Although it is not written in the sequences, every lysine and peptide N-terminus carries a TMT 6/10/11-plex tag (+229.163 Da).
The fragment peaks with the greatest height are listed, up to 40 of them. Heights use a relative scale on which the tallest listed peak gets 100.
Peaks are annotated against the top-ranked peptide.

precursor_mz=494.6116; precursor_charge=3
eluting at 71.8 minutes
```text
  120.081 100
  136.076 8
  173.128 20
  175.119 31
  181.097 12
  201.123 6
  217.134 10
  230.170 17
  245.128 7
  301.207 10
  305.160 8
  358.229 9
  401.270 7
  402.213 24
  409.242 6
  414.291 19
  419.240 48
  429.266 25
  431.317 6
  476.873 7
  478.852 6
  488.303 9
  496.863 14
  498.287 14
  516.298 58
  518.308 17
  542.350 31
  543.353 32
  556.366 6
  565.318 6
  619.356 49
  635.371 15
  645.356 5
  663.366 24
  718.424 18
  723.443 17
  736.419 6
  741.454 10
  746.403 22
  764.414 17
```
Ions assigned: 175.12 [y1], 419.24 [y3], 518.31 [y4], 619.36 [y5], 718.42 [y6], 301.21 [b1], 358.23 [b2], 429.27 [b3], 516.30 [b4], 663.37 [b5], 764.41 [b6], 305.16 [y2-NH3], 402.21 [y3-NH3], 498.29 [b4-H2O], 645.36 [b5-H2O], 746.40 [b6-H2O], 401.27 [a3], 488.30 [a4], 635.37 [a5], 736.42 [a6], 173.13 [internal TV-CO], 201.12 [internal TV], 217.13 [internal PF-CO], 245.13 [internal PF], 120.08 [immonium F], 230.17 [intact tag]
Putative IDs: {"AGASFTVTVPFR": 0.99}
Modifications: only the fixed ones | Calculated monoisotopic mass: 1480.8241 Da | Error: -7.5 ppm | Explained intensity: 76% | Bond coverage: 10 of 11 | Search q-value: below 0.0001 | Protein: Titin (TTN, A0A5F5PKC5) | Position in protein: 27090-27101 | Taxon: Equus caballus | Order taken from the database: P10-F11

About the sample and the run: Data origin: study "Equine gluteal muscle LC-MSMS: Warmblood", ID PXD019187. organism=Equus caballus. Snap-frozen gluteal muscle in RIPA buffer; FASP trypsin digest; C18 desalting; TMT10 labelling, pooled; OFFGEL fractionation into 12 fractions; EASY-nLC 1200 C18 nano-LC; Q Exactive HF-X, top 20 HCD. Sample details: strain: Warmblood; material: gluteus medius muscle; mixed groups: myofibrillar myopathy and control horses in one TMT10 set; extract: RIPA buffer protein extract, tryptic peptides. The proteins had been digested by trypsin.